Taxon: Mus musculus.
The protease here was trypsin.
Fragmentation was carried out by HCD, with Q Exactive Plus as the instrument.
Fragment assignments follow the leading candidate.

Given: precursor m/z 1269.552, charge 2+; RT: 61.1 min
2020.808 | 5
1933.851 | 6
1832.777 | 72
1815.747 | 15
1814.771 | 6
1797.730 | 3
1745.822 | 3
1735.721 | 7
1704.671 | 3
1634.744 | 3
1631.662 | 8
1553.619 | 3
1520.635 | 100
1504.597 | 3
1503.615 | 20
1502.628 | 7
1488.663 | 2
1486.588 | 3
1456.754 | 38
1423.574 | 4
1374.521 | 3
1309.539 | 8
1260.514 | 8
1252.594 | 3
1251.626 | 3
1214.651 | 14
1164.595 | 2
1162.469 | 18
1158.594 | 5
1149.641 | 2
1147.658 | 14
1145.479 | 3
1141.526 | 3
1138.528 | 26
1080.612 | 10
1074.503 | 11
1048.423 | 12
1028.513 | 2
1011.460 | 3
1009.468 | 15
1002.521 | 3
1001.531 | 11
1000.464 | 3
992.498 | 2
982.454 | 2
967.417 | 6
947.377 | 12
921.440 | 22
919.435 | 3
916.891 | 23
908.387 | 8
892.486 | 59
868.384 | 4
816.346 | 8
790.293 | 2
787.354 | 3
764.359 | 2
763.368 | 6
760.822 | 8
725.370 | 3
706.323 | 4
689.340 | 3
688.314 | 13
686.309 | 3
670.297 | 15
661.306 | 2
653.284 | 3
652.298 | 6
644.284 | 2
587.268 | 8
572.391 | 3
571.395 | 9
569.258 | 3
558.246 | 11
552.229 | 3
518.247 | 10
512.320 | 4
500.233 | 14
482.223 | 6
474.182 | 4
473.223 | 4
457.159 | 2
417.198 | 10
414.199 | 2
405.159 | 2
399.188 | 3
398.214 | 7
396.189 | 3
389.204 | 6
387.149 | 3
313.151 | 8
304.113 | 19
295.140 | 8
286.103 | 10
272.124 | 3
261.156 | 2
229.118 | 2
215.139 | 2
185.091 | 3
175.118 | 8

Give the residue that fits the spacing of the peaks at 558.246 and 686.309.
The gap equals 128.063 and corresponds to glutamine (Q), which has a residue mass of 128.059.

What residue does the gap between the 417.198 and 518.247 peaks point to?
They sit 101.049 apart, and that matches threonine (T) (residue mass 101.048).

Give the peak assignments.
| m/z | ion |
|---|---|
| 185.09 | PS internal |
| 215.14 | LT internal |
| 229.12 | DL internal |
| 261.16 | y2 |
| 286.10 | b3-H2O |
| 295.14 | PSQ-H2O internal |
| 304.11 | b3 |
| 313.15 | PSQ internal |
| 389.20 | a4 |
| 398.21 | y3 |
| 399.19 | b4-H2O |
| 414.20 | TPSQ internal |
| 417.20 | b4 |
| 500.23 | b5-H2O |
| 518.25 | b5 |
| 558.25 | y4 |
| 587.27 | b6-H2O |
| 686.31 | y5 |
| 688.31 | b7-H2O |
| 706.32 | b7 |
| 760.82 | y12²⁺ |
| 787.35 | y6 |
| 816.35 | y13-NH3²⁺ |
| 908.39 | y15-NH3²⁺ |
| 916.89 | y15²⁺ |
| 947.38 | y7 |
| 967.42 | y16²⁺ |
| 1000.46 | b10-H2O |
| 1048.42 | y8 |
| 1162.47 | y9 |
| 1309.54 | y10 |
| 1423.57 | y11 |
| 1502.63 | y12-H2O |
| 1503.62 | y12-NH3 |
| 1520.64 | y12 |
| 1631.66 | y13-NH3 |
| 1735.72 | y14 |
| 1814.77 | y15-H2O |
| 1815.75 | y15-NH3 |
| 1832.78 | y15 |
| 1933.85 | y16 |

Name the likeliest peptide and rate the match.
TSDLTSTPSQPNFNTC[+57.0215]TQC[+57.0215]HNK
Chance of being right: 99%

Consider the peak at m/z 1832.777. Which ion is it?
You are looking at y15 at m/z 1832.777, which corresponds to the last 15 residues (PSQPNFNTCTQCHNK), charge 1+.